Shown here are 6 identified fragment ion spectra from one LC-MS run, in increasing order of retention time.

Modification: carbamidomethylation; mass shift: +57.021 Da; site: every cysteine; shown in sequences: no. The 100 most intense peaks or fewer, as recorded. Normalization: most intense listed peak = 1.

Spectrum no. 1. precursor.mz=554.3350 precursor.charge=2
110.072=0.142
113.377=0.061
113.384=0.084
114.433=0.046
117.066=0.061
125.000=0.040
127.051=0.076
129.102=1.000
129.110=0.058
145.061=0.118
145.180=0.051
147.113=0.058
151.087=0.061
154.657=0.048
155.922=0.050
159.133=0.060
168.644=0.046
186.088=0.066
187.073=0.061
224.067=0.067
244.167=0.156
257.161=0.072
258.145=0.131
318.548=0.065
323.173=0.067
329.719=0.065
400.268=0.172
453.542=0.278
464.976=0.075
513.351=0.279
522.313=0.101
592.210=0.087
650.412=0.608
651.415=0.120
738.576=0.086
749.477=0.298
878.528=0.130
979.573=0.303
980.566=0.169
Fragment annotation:
147.113	y1 +K
244.167	y2 +P
400.268	y3 +R
513.351	y4 +I
650.412	y5 +H
749.477	y6 +V
878.528	y7 +E
979.573	y8 +T
129.102	y1-H2O
110.072	immonium H
651.415	y5 13C
Assignment: KTEVHIRPK - 0.99
Species: Homo sapiens

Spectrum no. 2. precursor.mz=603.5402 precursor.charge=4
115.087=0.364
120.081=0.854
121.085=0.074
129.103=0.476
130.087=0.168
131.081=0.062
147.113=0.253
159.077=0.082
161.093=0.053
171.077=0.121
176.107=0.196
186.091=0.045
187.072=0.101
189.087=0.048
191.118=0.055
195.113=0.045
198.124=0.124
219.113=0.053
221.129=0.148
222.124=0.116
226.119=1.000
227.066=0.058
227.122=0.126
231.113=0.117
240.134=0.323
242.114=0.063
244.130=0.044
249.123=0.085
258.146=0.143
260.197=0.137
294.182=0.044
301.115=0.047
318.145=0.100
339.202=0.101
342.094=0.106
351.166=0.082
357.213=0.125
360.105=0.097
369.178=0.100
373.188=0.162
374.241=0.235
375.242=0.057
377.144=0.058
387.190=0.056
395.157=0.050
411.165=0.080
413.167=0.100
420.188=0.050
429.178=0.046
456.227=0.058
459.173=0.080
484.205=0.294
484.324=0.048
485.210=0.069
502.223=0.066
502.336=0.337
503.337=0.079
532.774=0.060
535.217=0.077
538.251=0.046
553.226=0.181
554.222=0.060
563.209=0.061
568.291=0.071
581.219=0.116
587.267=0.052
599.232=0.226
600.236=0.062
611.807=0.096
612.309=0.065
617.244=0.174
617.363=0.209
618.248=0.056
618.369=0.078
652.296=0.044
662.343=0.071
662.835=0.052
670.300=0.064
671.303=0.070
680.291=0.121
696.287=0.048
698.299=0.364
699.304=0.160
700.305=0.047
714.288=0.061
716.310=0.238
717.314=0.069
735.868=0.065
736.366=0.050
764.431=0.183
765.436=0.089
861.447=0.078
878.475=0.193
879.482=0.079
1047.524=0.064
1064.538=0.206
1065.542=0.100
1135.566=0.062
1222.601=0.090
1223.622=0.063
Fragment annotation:
878.475	y8
1064.538	y10 +GE
532.774	y10++
1135.566	y11 +A
568.291	y11++
1222.601	y12 +S
611.807	y12++
662.343	y13++ +T
735.868	y14++ +F
258.146	b2 +EK
387.190	b3 +E
502.223	b4 +D
617.244	b5 +D
716.310	b6 +V
680.291	b18+++
484.324	y5-NH3
861.447	y8-NH3
1047.524	y10-NH3
240.134	b2-H2O
369.178	b3-H2O
484.205	b4-H2O
599.232	b5-H2O
698.299	b6-H2O
342.094	int(EDD-H2O)
357.213	int(DKL)
360.105	int(EDD)
373.188	int(PQF)
459.173	int(EDDV)
120.081	immonium F
121.085	immonium F 13C
485.210	b4-H2O 13C
600.236	b5-H2O 13C
612.309	y12++ 13C
618.248	b5 13C
699.304	b6-H2O 13C
700.305	b6-H2O 13C2
717.314	b6 13C
736.366	y14++ 13C
879.482	y8 13C
1065.542	y10 13C
Assignment: EKEDDVPQFTSAGEN(+0.98)FDKLLAG - 0.90
Species: Homo sapiens

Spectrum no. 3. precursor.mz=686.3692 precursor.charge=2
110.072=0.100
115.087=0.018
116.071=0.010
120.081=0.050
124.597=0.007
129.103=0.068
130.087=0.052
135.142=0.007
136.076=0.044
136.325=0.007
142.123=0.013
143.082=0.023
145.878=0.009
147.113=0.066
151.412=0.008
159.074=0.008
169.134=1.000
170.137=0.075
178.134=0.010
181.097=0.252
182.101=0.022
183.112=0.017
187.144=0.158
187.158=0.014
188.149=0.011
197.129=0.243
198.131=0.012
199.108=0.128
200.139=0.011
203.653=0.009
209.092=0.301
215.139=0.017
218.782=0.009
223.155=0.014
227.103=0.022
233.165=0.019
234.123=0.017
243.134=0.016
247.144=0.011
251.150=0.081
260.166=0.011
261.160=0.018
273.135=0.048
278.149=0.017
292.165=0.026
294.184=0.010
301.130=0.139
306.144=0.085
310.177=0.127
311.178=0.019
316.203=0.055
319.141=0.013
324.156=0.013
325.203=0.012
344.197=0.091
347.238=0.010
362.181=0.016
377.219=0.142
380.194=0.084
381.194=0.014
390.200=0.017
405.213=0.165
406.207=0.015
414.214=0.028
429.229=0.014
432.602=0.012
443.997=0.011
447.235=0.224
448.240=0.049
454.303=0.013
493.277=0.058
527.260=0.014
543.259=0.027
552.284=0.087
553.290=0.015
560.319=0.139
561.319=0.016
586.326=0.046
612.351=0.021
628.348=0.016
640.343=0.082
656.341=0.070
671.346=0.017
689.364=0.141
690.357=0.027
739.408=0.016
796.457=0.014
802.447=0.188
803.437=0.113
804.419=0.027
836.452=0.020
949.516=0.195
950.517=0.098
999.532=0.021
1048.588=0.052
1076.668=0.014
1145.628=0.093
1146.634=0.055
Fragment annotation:
147.113	y1 +K
310.177	y2 +Y
447.235	y3 +H
560.319	y4 +I
689.364	y5 +E
802.447	y6 +L
949.516	y7 +F
1048.588	y8 +V
1145.628	y9 +P
227.103	b2 +EP
324.156	b3 +P
129.103	y1-H2O
130.087	y1-NH3
292.165	y2-H2O
429.229	y3-H2O
671.346	y5-H2O
209.092	b2-H2O
306.144	b3-H2O
405.213	b4-H2O
552.284	b5-H2O
199.108	a2
169.134	int(PV-CO)
197.129	int(PV)
215.139	int(LE-CO)
223.155	int(IH-CO)
233.165	int(FL-CO)
243.134	int(LE)
247.144	int(VF)
251.150	int(IH)
261.160	int(FL)
273.135	int(HY-CO)
294.184	int(PPV)
301.130	int(HY)
344.197	int(PVF)
362.181	int(EIH-H2O)
380.194	int(EIH)
390.200	int(FLE)
414.214	int(IHY)
493.277	int(LEIH)
543.259	int(EIHY)
586.326	int(PVFLE)
110.072	immonium H
120.081	immonium F
136.076	immonium Y
170.137	int(PV-CO) 13C
198.131	int(PV) 13C
311.178	y2 13C
381.194	int(EIH) 13C
448.240	y3 13C
553.290	b5-H2O 13C
561.319	y4 13C
950.517	y7 13C
1146.634	y9 13C
Assignment: EPPVFLEIHYK - 0.99
Species: Homo sapiens

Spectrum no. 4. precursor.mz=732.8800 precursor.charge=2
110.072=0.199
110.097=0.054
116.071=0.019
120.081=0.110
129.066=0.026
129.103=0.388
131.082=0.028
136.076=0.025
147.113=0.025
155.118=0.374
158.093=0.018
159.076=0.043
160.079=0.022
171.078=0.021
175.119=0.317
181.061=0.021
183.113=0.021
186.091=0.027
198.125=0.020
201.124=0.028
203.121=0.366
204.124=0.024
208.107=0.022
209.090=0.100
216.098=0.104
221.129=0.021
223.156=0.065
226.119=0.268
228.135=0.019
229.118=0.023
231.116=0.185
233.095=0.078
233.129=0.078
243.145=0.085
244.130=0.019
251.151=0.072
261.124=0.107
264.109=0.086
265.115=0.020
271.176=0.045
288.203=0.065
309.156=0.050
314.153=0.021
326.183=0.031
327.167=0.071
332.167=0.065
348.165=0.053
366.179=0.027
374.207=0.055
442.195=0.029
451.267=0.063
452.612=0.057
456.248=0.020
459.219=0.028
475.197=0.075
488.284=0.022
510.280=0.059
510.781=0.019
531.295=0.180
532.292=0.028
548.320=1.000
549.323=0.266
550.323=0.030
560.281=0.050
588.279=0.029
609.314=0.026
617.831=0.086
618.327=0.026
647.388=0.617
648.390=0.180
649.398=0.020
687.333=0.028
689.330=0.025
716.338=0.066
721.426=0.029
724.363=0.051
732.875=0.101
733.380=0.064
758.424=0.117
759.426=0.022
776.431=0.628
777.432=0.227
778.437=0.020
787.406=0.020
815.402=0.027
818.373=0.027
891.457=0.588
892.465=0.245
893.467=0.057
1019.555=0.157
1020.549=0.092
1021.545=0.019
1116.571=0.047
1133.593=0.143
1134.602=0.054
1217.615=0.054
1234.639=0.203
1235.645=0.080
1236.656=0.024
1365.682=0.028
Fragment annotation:
175.119	y1 +R
288.203	y2 +L
451.267	y3 +Y
548.320	y4 +P
647.388	y5 +V
776.431	y6 +E
891.457	y7 +D
1019.555	y8 +K
510.280	y8++
1133.593	y9 +N
1234.639	y10 +T
617.831	y10++
1365.682	y11 +M
231.116	b2 +VM
332.167	b3 +T
689.330	b6 +NKD
818.373	b7 +E
459.219	b8++ +V
158.093	y1-NH3
271.176	y2-NH3
531.295	y4-NH3
758.424	y6-H2O
1116.571	y9-NH3
1217.615	y10-NH3
609.314	y10-NH3++
314.153	b3-H2O
203.121	a2
724.363	prec-NH3++
732.875	prec++
201.124	int(EV-CO)
216.098	int(TN)
229.118	int(EV)
233.095	int(MT)
233.129	int(PY-CO)
243.145	int(NK)
244.130	int(KD)
261.124	int(PY)
374.207	int(PYL)
136.076	immonium Y
204.124	a2 13C
510.781	y8++ 13C
549.323	y4 13C
550.323	y4 13C2
618.327	y10++ 13C
648.390	y5 13C
649.398	y5 13C2
733.380	prec++ 13C
759.426	y6-H2O 13C
777.432	y6 13C
778.437	y6 13C2
892.465	y7 13C
893.467	y7 13C2
1020.549	y8 13C
1021.545	y8 13C2
1134.602	y9 13C
1235.645	y10 13C
1236.656	y10 13C2
Assignment: VMTNKDEVPYLR - 0.99
Species: Homo sapiens

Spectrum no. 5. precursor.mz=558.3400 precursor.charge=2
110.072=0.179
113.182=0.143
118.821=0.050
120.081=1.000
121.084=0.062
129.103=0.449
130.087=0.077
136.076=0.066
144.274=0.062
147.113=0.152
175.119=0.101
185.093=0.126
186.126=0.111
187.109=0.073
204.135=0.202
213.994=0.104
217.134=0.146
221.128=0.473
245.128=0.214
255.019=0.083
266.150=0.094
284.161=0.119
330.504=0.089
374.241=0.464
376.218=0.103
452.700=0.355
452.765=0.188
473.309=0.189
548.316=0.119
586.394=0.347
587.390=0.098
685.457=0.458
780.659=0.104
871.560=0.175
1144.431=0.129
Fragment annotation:
147.113	y1 +K
204.135	y2 +G
374.241	y4 +GL
473.309	y5 +V
586.394	y6 +L
685.457	y7 +V
871.560	y9 +SV
245.128	b2 +FP
129.103	y1-H2O
130.087	y1-NH3
186.126	y2-H2O
187.109	y2-NH3
217.134	a2
185.093	int(PS)
266.150	int(PSV-H2O)
284.161	int(PSV)
120.081	immonium F
121.084	immonium F 13C
Assignment: FPSVVLVGLGK - 0.90
Species: Homo sapiens

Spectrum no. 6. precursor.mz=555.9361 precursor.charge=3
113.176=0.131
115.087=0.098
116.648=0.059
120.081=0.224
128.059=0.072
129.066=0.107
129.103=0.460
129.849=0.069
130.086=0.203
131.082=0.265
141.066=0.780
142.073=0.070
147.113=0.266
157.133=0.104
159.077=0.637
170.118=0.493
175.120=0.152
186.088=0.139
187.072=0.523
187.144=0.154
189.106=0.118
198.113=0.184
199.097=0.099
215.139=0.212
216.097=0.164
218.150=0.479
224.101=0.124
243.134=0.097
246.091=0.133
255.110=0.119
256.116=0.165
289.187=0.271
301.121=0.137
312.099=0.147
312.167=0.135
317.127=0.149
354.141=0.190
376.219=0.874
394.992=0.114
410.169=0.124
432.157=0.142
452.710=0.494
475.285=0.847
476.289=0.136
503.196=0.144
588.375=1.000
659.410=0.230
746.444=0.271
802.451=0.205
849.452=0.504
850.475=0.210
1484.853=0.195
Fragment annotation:
147.113	y1 +K
218.150	y2 +A
289.187	y3 +A
376.219	y4 +S
475.285	y5 +V
588.375	y6 +I
659.410	y7 +A
746.444	y8 +S
129.103	y1-H2O
130.086	y1-NH3
186.088	int(GGA)
246.091	int(MGG)
317.127	int(MGGA)
476.289	y5 13C
Assignment: (+43.01)-DMGGAATICSAIVSAAK - 0.99
Species: Homo sapiens

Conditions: Organism: Homo sapiens. MS/MS fragmentation: HCD.